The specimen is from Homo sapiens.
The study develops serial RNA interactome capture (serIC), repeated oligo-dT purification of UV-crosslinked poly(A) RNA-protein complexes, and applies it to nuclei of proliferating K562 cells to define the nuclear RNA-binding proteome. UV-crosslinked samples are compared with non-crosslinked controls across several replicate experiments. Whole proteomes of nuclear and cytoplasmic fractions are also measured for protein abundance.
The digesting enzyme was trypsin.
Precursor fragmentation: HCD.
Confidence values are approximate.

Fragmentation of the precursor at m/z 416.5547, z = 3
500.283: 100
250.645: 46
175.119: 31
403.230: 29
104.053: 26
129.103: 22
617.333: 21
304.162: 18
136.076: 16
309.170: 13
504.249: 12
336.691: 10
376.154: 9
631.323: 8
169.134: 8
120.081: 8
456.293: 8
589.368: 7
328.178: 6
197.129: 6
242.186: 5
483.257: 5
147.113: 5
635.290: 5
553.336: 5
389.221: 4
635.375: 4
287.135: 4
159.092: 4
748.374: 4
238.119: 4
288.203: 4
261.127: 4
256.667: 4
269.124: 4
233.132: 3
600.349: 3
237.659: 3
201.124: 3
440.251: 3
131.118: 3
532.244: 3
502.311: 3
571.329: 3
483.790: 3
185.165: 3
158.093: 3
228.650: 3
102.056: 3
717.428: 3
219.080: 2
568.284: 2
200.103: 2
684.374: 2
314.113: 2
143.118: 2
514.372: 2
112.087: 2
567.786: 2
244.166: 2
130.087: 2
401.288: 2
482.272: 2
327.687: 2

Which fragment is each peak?
175.119  y1 +R
304.162  y2 +E
403.230  y3 +V
500.283  y4 +P
250.645  y4^2+
631.323  y5 +M
567.786  y9^2+
242.186  b2 +IK
389.221  b3 +M(ox)
502.311  b4 +I
617.333  b5 +D
309.170  b5^2+
748.374  b6 +M
158.093  y1-17
287.135  y2-17
482.272  y4-18
483.257  y4-17
553.336  b5-64
684.374  b6-64
169.134  int(PV-28)
197.129  int(PV)
233.132  int(M(ox)I-28)
261.127  int(M(ox)I)
376.154  int(M(ox)ID)
504.249  int(KM(ox)ID)
102.056  imm E
104.053  imm M
112.087  imm R-17
568.284  y9^2+ isotope

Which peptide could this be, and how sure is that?
IKM(ox)IDMPVER
ID confidence: confident, 99%

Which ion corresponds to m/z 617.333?
That's b5 at m/z 617.333, in other words the first 5 residues (IKMID), charge 1+.

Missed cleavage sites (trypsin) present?
1 skipped, after K2.

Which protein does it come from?
RNA-binding protein with serine-rich domain 1 (RNPS1, Q15287), residues 187 to 196.